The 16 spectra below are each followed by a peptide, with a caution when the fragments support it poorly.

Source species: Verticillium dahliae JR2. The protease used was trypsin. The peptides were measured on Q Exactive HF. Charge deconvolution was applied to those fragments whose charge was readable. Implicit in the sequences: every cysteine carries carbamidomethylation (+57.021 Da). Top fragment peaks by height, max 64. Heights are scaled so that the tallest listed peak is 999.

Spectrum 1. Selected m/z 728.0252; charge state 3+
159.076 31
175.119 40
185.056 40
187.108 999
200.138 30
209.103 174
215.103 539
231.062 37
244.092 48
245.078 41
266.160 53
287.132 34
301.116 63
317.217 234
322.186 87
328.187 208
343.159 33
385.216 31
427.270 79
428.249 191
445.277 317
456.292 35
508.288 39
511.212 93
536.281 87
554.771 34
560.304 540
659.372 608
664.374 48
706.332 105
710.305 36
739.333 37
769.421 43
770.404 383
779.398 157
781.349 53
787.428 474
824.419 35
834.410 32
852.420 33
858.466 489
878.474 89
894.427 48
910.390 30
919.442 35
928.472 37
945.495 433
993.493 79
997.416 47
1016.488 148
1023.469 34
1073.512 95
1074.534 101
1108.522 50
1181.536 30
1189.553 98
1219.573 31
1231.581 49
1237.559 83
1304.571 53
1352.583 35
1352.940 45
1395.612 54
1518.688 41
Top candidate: DVLAHKDVDDESAQVDQGLK, secure, 99%
PTMs: none; From protein: Septin-type G domain-containing protein (BJF96_g4810, A0A2J8DL80); Species: Verticillium dahliae
Peak identities:
159.076 31 internal SA
175.119 40 n/a
185.056 40 n/a
187.108 999 a2
200.138 30 n/a
209.103 174 internal AH
215.103 539 b2
231.062 37 internal DD
244.092 48 internal DQ
245.078 41 internal DE
266.160 53 internal HK
287.132 34 internal SAQ
301.116 63 n/a
317.217 234 y3
322.186 87 internal LAH
328.187 208 b3
343.159 33 internal QVD
385.216 31 y7-H2O++
427.270 79 n/a
428.249 191 y4-NH3
445.277 317 y4
456.292 35 n/a
508.288 39 a5
511.212 93 n/a
536.281 87 b5
554.771 34 b10++
560.304 540 y5
659.372 608 y6
664.374 48 b6
706.332 105 n/a
710.305 36 n/a
739.333 37 n/a
769.421 43 y7-H2O
770.404 383 y7-NH3
779.398 157 b7
781.349 53 n/a
787.428 474 y7
824.419 35 n/a
834.410 32 n/a
852.420 33 n/a
858.466 489 y8
878.474 89 b8
894.427 48 n/a
910.390 30 n/a
919.442 35 y17-NH3++
928.472 37 y9-NH3
945.495 433 y9
993.493 79 b9
997.416 47 n/a
1016.488 148 n/a
1023.469 34 n/a
1073.512 95 n/a
1074.534 101 y10
1108.522 50 b10
1181.536 30 n/a
1189.553 98 y11
1219.573 31 b11-H2O
1231.581 49 n/a
1237.559 83 b11
1304.571 53 y12
1352.583 35 n/a
1352.940 45 n/a
1395.612 54 b13
1518.688 41 y14

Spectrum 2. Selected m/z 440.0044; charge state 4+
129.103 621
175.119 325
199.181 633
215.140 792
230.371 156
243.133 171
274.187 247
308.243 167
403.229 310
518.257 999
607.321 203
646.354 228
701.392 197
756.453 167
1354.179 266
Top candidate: LLEPLRELFKDEVR, probable, 90%
PTMs: none; From protein: GMP synthase [glutamine-hydrolyzing] (BJF96_g199, A0A2J8D3U7); Species: Verticillium dahliae
Peak identities:
129.103 621 n/a
175.119 325 y1
199.181 633 a2
215.140 792 internal LE-CO
230.371 156 n/a
243.133 171 internal LE
274.187 247 y2
308.243 167 n/a
403.229 310 y3
518.257 999 y4
607.321 203 n/a
646.354 228 y5
701.392 197 y11++
756.453 167 n/a
1354.179 266 n/a

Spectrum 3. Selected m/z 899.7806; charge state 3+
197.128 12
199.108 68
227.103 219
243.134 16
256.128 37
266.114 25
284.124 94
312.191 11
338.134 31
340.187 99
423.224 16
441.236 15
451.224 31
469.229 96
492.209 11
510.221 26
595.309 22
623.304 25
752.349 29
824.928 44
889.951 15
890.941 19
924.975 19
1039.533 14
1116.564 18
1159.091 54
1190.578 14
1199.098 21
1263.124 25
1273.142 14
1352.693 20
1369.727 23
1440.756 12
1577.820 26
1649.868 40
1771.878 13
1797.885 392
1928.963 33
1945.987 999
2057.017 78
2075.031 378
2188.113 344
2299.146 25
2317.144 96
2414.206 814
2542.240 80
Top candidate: GPEPEIEPAEAHAPRPIPTQEFER, secure, 99%
PTMs: none
Peak identities:
197.128 12 n/a
199.108 68 internal PT
227.103 219 internal PE
243.134 16 internal EI
256.128 37 a3
266.114 25 b3-H2O
284.124 94 b3
312.191 11 internal IPT
338.134 31 n/a
340.187 99 internal PEI
423.224 16 n/a
441.236 15 n/a
451.224 31 y3
469.229 96 internal EPEI
492.209 11 b5-H2O
510.221 26 b5
595.309 22 a6
623.304 25 b6
752.349 29 b7
824.928 44 y14++
889.951 15 n/a
890.941 19 n/a
924.975 19 y16++
1039.533 14 n/a
1116.564 18 y9
1159.091 54 y20++
1190.578 14 n/a
1199.098 21 y21-NH3++
1263.124 25 y22-H2O++
1273.142 14 n/a
1352.693 20 y11-NH3
1369.727 23 y11
1440.756 12 y12
1577.820 26 y13
1649.868 40 n/a
1771.878 13 n/a
1797.885 392 n/a
1928.963 33 y17-NH3
1945.987 999 y17
2057.017 78 y18-H2O
2075.031 378 y18
2188.113 344 y19
2299.146 25 y20-H2O
2317.144 96 y20
2414.206 814 y21
2542.240 80 n/a

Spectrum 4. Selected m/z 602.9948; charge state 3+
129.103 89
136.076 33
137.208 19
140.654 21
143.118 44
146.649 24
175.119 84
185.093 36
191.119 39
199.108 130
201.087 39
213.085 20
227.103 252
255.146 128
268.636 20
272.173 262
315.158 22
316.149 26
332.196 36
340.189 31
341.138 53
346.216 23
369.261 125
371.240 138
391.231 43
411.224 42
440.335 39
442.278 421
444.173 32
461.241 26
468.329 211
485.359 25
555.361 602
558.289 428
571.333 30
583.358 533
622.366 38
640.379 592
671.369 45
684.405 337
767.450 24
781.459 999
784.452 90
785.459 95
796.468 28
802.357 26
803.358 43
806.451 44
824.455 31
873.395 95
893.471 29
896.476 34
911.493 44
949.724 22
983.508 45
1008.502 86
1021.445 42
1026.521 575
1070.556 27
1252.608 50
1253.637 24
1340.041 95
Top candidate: RVLVDGPSSDPELAVPR, secure, 99%
PTMs: none; From protein: Large ribosomal subunit protein eL14 domain-containing protein (BJF96_g8771, A0A2J8E1S0); Species: Verticillium dahliae
Peak identities:
129.103 89 n/a
136.076 33 n/a
137.208 19 n/a
140.654 21 n/a
143.118 44 n/a
146.649 24 n/a
175.119 84 y1
185.093 36 internal PS
191.119 39 n/a
199.108 130 internal PE-CO
201.087 39 n/a
213.085 20 internal DP
227.103 252 internal PE
255.146 128 y2-NH3
268.636 20 n/a
272.173 262 y2
315.158 22 n/a
316.149 26 n/a
332.196 36 n/a
340.189 31 internal PEL
341.138 53 n/a
346.216 23 n/a
369.261 125 b3
371.240 138 y3
391.231 43 y7++
411.224 42 internal PELA
440.335 39 a4
442.278 421 y4
444.173 32 n/a
461.241 26 n/a
468.329 211 b4
485.359 25 n/a
555.361 602 y5
558.289 428 n/a
571.333 30 n/a
583.358 533 b5
622.366 38 b6-H2O
640.379 592 b6
671.369 45 n/a
684.405 337 y6
767.450 24 n/a
781.459 999 y7
784.452 90 n/a
785.459 95 n/a
796.468 28 a8
802.357 26 n/a
803.358 43 n/a
806.451 44 b8-H2O
824.455 31 b8
873.395 95 n/a
893.471 29 b9-H2O
896.476 34 y8
911.493 44 b9
949.724 22 n/a
983.508 45 y9
1008.502 86 b10-H2O
1021.445 42 n/a
1026.521 575 b10
1070.556 27 y10
1252.608 50 b12
1253.637 24 n/a
1340.041 95 n/a

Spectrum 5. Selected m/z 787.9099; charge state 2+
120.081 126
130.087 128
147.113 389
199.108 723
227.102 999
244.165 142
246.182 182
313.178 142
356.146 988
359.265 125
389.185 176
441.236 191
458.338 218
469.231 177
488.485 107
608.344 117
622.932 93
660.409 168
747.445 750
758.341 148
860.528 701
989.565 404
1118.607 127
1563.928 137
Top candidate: (-17.03)-QFTPEEISAMVLVK, secure, 99%
PTMs: cyclisation to pyroglutamate on the N-terminus; From protein: Hsp70-like protein (BJF96_g302, A0A2J8E5I6); Species: Verticillium dahliae
Peak identities:
120.081 126 imm. F
130.087 128 y1-NH3
147.113 389 y1
199.108 723 internal TP
227.102 999 internal PE
244.165 142 n/a
246.182 182 y2
313.178 142 n/a
356.146 988 internal PEE
359.265 125 y3
389.185 176 internal SAMV
441.236 191 n/a
458.338 218 y4
469.231 177 internal PEEI
488.485 107 n/a
608.344 117 y11++
622.932 93 n/a
660.409 168 y6
747.445 750 y7
758.341 148 n/a
860.528 701 y8
989.565 404 y9
1118.607 127 y10
1563.928 137 n/a

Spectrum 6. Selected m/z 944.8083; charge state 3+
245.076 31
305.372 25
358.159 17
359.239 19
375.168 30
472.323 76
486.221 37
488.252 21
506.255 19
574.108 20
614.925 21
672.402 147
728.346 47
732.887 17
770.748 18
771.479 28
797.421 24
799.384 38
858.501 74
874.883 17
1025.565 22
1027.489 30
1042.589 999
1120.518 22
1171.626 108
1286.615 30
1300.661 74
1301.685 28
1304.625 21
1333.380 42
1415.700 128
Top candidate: FSASLPTATDELALDEEPSSVAELLAR, probable, 90%
PTMs: none
Peak identities:
245.076 31 internal DE
305.372 25 n/a
358.159 17 internal DEL
359.239 19 y3
375.168 30 b4-H2O
472.323 76 y4
486.221 37 internal PTATD
488.252 21 b5-H2O
506.255 19 b5
574.108 20 n/a
614.925 21 n/a
672.402 147 y6
728.346 47 n/a
732.887 17 n/a
770.748 18 n/a
771.479 28 y7
797.421 24 n/a
799.384 38 n/a
858.501 74 y8
874.883 17 n/a
1025.565 22 y10-NH3
1027.489 30 n/a
1042.589 999 y10
1120.518 22 b11
1171.626 108 y11
1286.615 30 b13-H2O
1300.661 74 y12
1301.685 28 n/a
1304.625 21 b13
1333.380 42 n/a
1415.700 128 y13

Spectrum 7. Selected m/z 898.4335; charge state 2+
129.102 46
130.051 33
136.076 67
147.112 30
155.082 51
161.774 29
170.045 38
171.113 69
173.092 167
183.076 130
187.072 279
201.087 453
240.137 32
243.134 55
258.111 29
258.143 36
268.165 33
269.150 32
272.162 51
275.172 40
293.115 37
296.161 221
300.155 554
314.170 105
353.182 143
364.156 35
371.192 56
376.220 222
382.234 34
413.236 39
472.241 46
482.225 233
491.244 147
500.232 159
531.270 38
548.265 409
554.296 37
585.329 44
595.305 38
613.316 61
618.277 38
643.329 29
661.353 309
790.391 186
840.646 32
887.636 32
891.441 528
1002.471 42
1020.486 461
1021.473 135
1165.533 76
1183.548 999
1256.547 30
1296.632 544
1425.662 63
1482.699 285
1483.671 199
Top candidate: EALGELYETELGDTQK, secure, 99%
PTMs: none; From protein: Alpha-soluble NSF attachment protein (BJF96_g7936, A0A2J8BVI0); Species: Verticillium dahliae
Peak identities:
129.102 46 y1-H2O
130.051 33 n/a
136.076 67 imm. Y
147.112 30 y1
155.082 51 n/a
161.774 29 n/a
170.045 38 n/a
171.113 69 internal LG
173.092 167 a2
183.076 130 b2-H2O
187.072 279 internal GE
201.087 453 b2
240.137 32 n/a
243.134 55 internal EL
258.111 29 n/a
258.143 36 y2-NH3
268.165 33 n/a
269.150 32 n/a
272.162 51 n/a
275.172 40 y2
293.115 37 internal YE
296.161 221 b3-H2O
300.155 554 internal LGE
314.170 105 b3
353.182 143 b4-H2O
364.156 35 n/a
371.192 56 b4
376.220 222 y3
382.234 34 n/a
413.236 39 internal LGEL
472.241 46 a5
482.225 233 b5-H2O
491.244 147 y4
500.232 159 b5
531.270 38 n/a
548.265 409 y5
554.296 37 n/a
585.329 44 n/a
595.305 38 b6-H2O
613.316 61 b6
618.277 38 n/a
643.329 29 y6-H2O
661.353 309 y6
790.391 186 y7
840.646 32 n/a
887.636 32 n/a
891.441 528 y8
1002.471 42 y9-H2O
1020.486 461 y9
1021.473 135 n/a
1165.533 76 y10-H2O
1183.548 999 y10
1256.547 30 n/a
1296.632 544 y11
1425.662 63 y12
1482.699 285 y13
1483.671 199 n/a

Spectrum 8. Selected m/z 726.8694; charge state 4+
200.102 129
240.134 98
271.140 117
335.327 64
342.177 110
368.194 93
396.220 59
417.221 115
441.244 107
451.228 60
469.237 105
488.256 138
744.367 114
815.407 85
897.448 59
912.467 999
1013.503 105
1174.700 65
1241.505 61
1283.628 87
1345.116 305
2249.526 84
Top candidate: GAAAAVAQQELSEANIPAAQTPAGAQAGGQR, probable, 90%
PTMs: none
Peak identities:
200.102 129 b3
240.134 98 internal PAA
271.140 117 b4
335.327 64 n/a
342.177 110 b5
368.194 93 internal PAAQ
396.220 59 internal ANIP
417.221 115 y4
441.244 107 b6
451.228 60 n/a
469.237 105 internal PAAQT
488.256 138 y5
744.367 114 y8
815.407 85 y9
897.448 59 b10
912.467 999 y10
1013.503 105 y11
1174.700 65 n/a
1241.505 61 n/a
1283.628 87 y14
1345.116 305 n/a
2249.526 84 n/a

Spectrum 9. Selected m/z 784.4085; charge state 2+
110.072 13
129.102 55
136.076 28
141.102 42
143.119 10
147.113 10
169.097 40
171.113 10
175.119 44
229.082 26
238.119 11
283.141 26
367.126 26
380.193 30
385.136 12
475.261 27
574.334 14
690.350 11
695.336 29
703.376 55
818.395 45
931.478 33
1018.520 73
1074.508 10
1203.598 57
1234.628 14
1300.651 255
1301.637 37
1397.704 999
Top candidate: VAPPGQSLDEVTQAR, secure, 99%
PTMs: none
Peak identities:
110.072 13 n/a
129.102 55 n/a
136.076 28 n/a
141.102 42 internal AP-CO
143.119 10 a2
147.113 10 n/a
169.097 40 internal AP
171.113 10 b2
175.119 44 y1
229.082 26 n/a
238.119 11 n/a
283.141 26 internal PGQ
367.126 26 n/a
380.193 30 internal PPGQ
385.136 12 n/a
475.261 27 y4
574.334 14 y5
690.350 11 y13-H2O++
695.336 29 n/a
703.376 55 y6
818.395 45 y7
931.478 33 y8
1018.520 73 y9
1074.508 10 n/a
1203.598 57 y11
1234.628 14 n/a
1300.651 255 y12
1301.637 37 n/a
1397.704 999 y13

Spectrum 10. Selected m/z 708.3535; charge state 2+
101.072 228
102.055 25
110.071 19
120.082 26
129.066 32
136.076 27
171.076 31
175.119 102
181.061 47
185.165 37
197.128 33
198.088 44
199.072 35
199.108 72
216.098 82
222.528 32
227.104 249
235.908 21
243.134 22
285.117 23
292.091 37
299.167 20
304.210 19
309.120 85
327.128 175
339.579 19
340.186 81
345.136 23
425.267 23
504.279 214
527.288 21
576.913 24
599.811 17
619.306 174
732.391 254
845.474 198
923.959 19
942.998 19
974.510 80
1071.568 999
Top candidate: ESQPEIIDSLER, secure, 99%
PTMs: none; From protein: Clp R domain-containing protein (BJF96_g1739, A0A2J8CNB6); Species: Verticillium dahliae
Peak identities:
101.072 228 imm. Q
102.055 25 a1
110.071 19 n/a
120.082 26 n/a
129.066 32 n/a
136.076 27 n/a
171.076 31 n/a
175.119 102 y1
181.061 47 n/a
185.165 37 n/a
197.128 33 n/a
198.088 44 internal SQ-H2O
199.072 35 b2-H2O
199.108 72 internal PE-CO
216.098 82 internal SQ
222.528 32 n/a
227.104 249 internal PE
235.908 21 n/a
243.134 22 internal EI
285.117 23 n/a
292.091 37 n/a
299.167 20 n/a
304.210 19 n/a
309.120 85 n/a
327.128 175 b3-H2O
339.579 19 n/a
340.186 81 internal PEI
345.136 23 n/a
425.267 23 n/a
504.279 214 y4
527.288 21 y9-H2O++
576.913 24 n/a
599.811 17 n/a
619.306 174 y5
732.391 254 y6
845.474 198 y7
923.959 19 n/a
942.998 19 n/a
974.510 80 y8
1071.568 999 y9

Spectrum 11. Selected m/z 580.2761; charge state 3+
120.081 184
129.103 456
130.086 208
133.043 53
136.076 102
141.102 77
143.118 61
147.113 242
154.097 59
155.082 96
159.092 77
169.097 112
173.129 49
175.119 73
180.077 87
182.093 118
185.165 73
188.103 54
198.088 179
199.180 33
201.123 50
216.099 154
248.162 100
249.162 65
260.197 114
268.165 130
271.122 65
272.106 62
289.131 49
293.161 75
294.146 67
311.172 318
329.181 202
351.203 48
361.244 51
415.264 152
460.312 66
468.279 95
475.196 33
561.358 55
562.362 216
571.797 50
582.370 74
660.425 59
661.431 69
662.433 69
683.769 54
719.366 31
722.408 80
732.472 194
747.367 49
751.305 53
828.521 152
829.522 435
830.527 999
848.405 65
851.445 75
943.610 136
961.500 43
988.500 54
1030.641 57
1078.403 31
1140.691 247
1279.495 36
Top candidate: CKADFEHEFDSLLK, secure, 99%
PTMs: only the fixed ones
Peak identities:
120.081 184 imm. F
129.103 456 y1-H2O
130.086 208 y1-NH3
133.043 53 a1
136.076 102 n/a
141.102 77 n/a
143.118 61 n/a
147.113 242 y1
154.097 59 n/a
155.082 96 n/a
159.092 77 n/a
169.097 112 n/a
173.129 49 n/a
175.119 73 n/a
180.077 87 n/a
182.093 118 n/a
185.165 73 n/a
188.103 54 n/a
198.088 179 n/a
199.180 33 n/a
201.123 50 n/a
216.099 154 n/a
248.162 100 n/a
249.162 65 n/a
260.197 114 y2
268.165 130 n/a
271.122 65 b2-H2O
272.106 62 b2-NH3
289.131 49 b2
293.161 75 n/a
294.146 67 n/a
311.172 318 n/a
329.181 202 n/a
351.203 48 n/a
361.244 51 n/a
415.264 152 n/a
460.312 66 y4
468.279 95 n/a
475.196 33 b4
561.358 55 n/a
562.362 216 n/a
571.797 50 n/a
582.370 74 n/a
660.425 59 n/a
661.431 69 n/a
662.433 69 n/a
683.769 54 b11++
719.366 31 n/a
722.408 80 y6
732.472 194 n/a
747.367 49 n/a
751.305 53 b6
828.521 152 n/a
829.522 435 n/a
830.527 999 n/a
848.405 65 n/a
851.445 75 y7
943.610 136 n/a
961.500 43 n/a
988.500 54 y8
1030.641 57 n/a
1078.403 31 n/a
1140.691 247 n/a
1279.495 36 b10

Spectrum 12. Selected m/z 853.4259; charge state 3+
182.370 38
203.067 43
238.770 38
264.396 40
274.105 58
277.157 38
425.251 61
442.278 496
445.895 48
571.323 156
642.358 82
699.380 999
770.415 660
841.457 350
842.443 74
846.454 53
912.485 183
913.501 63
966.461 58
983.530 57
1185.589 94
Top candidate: DSNEGPALLSIYLSDAAAAGAEPAVR, probable, 90%
PTMs: none
Peak identities:
182.370 38 n/a
203.067 43 b2
238.770 38 n/a
264.396 40 n/a
274.105 58 internal SDA
277.157 38 y5-H2O++
425.251 61 y4-NH3
442.278 496 y4
445.895 48 n/a
571.323 156 y5
642.358 82 y6
699.380 999 y7
770.415 660 y8
841.457 350 y9
842.443 74 n/a
846.454 53 n/a
912.485 183 y10
913.501 63 n/a
966.461 58 b10-H2O
983.530 57 y11
1185.589 94 y13

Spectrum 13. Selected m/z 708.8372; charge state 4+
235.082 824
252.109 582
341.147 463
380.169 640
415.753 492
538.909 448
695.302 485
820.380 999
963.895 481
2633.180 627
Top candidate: NHGAPSDEDRHVGDLGNIKTDAQGNSK, uncertain, 60% or anything else, uncertain, 40%
Peak identities:
235.082 824 b2-NH3
252.109 582 b2
341.147 463 n/a
380.169 640 b4
415.753 492 n/a
538.909 448 n/a
695.302 485 n/a
820.380 999 y8
963.895 481 n/a
2633.180 627 n/a

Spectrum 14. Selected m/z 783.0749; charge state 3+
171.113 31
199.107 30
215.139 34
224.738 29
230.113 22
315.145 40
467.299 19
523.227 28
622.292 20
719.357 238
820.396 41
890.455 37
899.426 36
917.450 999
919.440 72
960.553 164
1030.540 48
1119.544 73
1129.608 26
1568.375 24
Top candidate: EIWQGLYTAGVVLPTPVSTCR, probable, 90%
PTMs: only the fixed ones
Peak identities:
171.113 31 internal GL
199.107 30 internal PT
215.139 34 a2
224.738 29 n/a
230.113 22 internal TAG
315.145 40 internal WQ
467.299 19 n/a
523.227 28 y4
622.292 20 y5
719.357 238 y6
820.396 41 y7
890.455 37 b7
899.426 36 y8-H2O
917.450 999 y8
919.440 72 n/a
960.553 164 n/a
1030.540 48 y9
1119.544 73 b10
1129.608 26 y10
1568.375 24 n/a

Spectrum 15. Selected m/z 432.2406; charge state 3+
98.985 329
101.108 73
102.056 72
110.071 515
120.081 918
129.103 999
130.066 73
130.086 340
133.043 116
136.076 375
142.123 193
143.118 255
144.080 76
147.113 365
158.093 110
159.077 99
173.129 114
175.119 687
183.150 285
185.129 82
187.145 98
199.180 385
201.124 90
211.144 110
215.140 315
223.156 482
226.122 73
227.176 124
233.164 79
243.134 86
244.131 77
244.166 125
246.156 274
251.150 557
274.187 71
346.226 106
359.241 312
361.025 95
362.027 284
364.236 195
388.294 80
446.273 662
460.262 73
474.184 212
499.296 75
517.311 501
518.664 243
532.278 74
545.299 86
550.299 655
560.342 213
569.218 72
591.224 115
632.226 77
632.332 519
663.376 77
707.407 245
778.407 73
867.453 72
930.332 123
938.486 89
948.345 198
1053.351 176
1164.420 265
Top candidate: HIIEGLDASLAR, secure, 99%
PTMs: none
Peak identities:
98.985 329 n/a
101.108 73 n/a
102.056 72 imm. E
110.071 515 imm. H
120.081 918 n/a
129.103 999 n/a
130.066 73 n/a
130.086 340 n/a
133.043 116 n/a
136.076 375 n/a
142.123 193 n/a
143.118 255 n/a
144.080 76 n/a
147.113 365 n/a
158.093 110 y1-NH3
159.077 99 n/a
173.129 114 n/a
175.119 687 y1
183.150 285 n/a
185.129 82 n/a
187.145 98 n/a
199.180 385 n/a
201.124 90 n/a
211.144 110 n/a
215.140 315 n/a
223.156 482 a2
226.122 73 n/a
227.176 124 n/a
233.164 79 n/a
243.134 86 n/a
244.131 77 n/a
244.166 125 n/a
246.156 274 y2
251.150 557 b2
274.187 71 n/a
346.226 106 b3-H2O
359.241 312 y3
361.025 95 n/a
362.027 284 n/a
364.236 195 b3
388.294 80 n/a
446.273 662 y4
460.262 73 n/a
474.184 212 n/a
499.296 75 y5-H2O
517.311 501 y5
518.664 243 n/a
532.278 74 n/a
545.299 86 n/a
550.299 655 b5
560.342 213 n/a
569.218 72 n/a
591.224 115 n/a
632.226 77 n/a
632.332 519 y6
663.376 77 n/a
707.407 245 n/a
778.407 73 b7
867.453 72 n/a
930.332 123 n/a
938.486 89 n/a
948.345 198 n/a
1053.351 176 n/a
1164.420 265 n/a

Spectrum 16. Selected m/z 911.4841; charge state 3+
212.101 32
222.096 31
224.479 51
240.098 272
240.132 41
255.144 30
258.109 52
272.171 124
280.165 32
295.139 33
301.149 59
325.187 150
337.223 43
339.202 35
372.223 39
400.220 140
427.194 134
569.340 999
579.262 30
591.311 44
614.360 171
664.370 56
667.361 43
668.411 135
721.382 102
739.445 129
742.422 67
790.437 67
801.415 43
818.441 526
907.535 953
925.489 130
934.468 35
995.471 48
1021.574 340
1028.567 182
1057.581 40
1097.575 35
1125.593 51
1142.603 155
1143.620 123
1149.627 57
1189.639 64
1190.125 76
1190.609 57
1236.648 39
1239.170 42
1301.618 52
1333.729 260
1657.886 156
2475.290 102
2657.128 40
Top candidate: (+42.01)-SQPPPLADNLPLNPSQNPAAVPSIPR, probable, 90%
PTMs: acetylation on the N-terminus
Peak identities:
212.101 32 internal NP
222.096 31 n/a
224.479 51 n/a
240.098 272 b2-H2O
240.132 41 internal PAA
255.144 30 y2-NH3
258.109 52 b2
272.171 124 y2
280.165 32 n/a
295.139 33 n/a
301.149 59 n/a
325.187 150 internal NLP
337.223 43 n/a
339.202 35 internal PAAV
372.223 39 n/a
400.220 140 n/a
427.194 134 internal NPSQ
569.340 999 y5
579.262 30 n/a
591.311 44 internal PPPLAD
614.360 171 n/a
664.370 56 n/a
667.361 43 y13++
668.411 135 y6
721.382 102 n/a
739.445 129 y7
742.422 67 n/a
790.437 67 n/a
801.415 43 n/a
818.441 526 n/a
907.535 953 y9
925.489 130 n/a
934.468 35 n/a
995.471 48 n/a
1021.574 340 y10
1028.567 182 n/a
1057.581 40 n/a
1097.575 35 n/a
1125.593 51 n/a
1142.603 155 n/a
1143.620 123 n/a
1149.627 57 y11
1189.639 64 y23++
1190.125 76 n/a
1190.609 57 n/a
1236.648 39 y12
1239.170 42 n/a
1301.618 52 n/a
1333.729 260 y13
1657.886 156 y16
2475.290 102 y24
2657.128 40 n/a